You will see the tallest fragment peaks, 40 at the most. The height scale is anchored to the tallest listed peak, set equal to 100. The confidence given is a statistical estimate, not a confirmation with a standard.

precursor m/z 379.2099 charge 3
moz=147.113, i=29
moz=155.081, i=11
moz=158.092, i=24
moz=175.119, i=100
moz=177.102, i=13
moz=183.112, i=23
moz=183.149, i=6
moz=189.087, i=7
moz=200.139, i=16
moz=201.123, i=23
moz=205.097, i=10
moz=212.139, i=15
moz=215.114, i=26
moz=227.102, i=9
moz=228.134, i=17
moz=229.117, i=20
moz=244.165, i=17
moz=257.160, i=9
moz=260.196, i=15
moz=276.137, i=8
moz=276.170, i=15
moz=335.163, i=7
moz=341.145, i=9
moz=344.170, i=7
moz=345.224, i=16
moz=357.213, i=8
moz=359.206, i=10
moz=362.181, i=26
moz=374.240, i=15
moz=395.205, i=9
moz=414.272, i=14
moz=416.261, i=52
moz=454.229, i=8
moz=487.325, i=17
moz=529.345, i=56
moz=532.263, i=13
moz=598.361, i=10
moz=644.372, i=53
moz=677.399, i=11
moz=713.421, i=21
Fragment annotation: 147.113 y1; 244.165 y4^2; 260.196 y2; 276.170 b2; 357.213 y6^2; 359.206 b3-64; 374.240 y3; 454.229 int(PEIN); 487.325 y4; 598.361 y5-18; 713.421 y6
Call: FKM[+15.9949]PEINIK
Chance of being right: 99%
Alternative assignments: none
Molecular formula: C52H86N12O14S | Precursor error: -2.5 ppm | Matched intensity: 21% | Cleavages seen: 6 of 8 | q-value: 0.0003 | Taxon: Homo sapiens | Stretches of unproven order: F1-K2, P4-E5
Apparently also in the isolation window: LDIAAVR, charge 2, m/z 379.23; its peaks: 175.119 y1; 229.117 b2; 345.224 y3; 416.261 y4; 529.345 y5; 644.372 y6

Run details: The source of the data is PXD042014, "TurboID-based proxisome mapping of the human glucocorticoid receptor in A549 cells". Organism(s): Homo sapiens. Recorded for this sample: strain: A549; material: cells; extract: streptavidin pull-down of biotinylated proteins. The proteins underwent trypsin digestion. How were the spectra acquired? On Q Exactive HF, using HCD.